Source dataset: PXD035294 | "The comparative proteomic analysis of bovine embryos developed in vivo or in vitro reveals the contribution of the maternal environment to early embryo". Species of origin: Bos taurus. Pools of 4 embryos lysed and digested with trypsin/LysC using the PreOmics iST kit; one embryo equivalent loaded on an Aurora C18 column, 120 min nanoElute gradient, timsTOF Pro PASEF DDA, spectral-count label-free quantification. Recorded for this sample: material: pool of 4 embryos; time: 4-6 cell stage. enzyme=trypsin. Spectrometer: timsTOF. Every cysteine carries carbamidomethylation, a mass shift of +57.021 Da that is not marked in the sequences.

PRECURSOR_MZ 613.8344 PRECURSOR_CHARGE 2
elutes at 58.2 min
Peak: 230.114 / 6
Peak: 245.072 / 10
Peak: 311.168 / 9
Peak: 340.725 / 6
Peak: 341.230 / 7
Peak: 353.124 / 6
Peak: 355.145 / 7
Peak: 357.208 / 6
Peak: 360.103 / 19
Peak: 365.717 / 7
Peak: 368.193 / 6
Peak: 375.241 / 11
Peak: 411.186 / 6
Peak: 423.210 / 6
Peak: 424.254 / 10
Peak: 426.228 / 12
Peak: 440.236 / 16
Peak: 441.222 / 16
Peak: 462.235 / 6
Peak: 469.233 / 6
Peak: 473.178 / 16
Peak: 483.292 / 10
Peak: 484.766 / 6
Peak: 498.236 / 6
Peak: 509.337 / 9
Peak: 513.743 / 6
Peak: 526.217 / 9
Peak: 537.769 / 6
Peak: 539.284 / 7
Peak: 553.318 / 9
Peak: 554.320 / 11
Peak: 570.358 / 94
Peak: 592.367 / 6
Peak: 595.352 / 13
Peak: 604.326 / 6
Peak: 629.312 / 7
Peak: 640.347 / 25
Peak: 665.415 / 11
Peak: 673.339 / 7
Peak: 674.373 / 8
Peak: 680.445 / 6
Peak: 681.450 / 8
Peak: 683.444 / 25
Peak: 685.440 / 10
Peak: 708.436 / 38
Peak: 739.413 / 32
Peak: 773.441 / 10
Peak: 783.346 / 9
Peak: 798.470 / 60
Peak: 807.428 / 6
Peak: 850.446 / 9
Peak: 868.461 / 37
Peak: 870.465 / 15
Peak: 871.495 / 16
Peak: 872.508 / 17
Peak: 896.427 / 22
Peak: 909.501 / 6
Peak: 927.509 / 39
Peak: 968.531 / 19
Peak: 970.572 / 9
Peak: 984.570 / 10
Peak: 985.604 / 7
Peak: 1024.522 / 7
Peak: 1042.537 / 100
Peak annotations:
570.36,y5
683.44,y6
798.47,y7
927.51,y8
1042.54,y9
357.21,y3-NH3
909.50,y8-H2O
1024.52,y9-H2O
411.19,b4-H2O
526.22,b5-H2O
311.17,int PVN
360.10,int DED
424.25,int LPVN
Peptide call: ALDEDLPVNIK [high]
Bonds covered: 5 of 10 | Source protein: Carnosine dipeptidase 1 (CNDP1, F1MWP9) | Location: 182-192 | Protein's organism: Bos taurus | Order taken from the database: A1-L2, P7-K11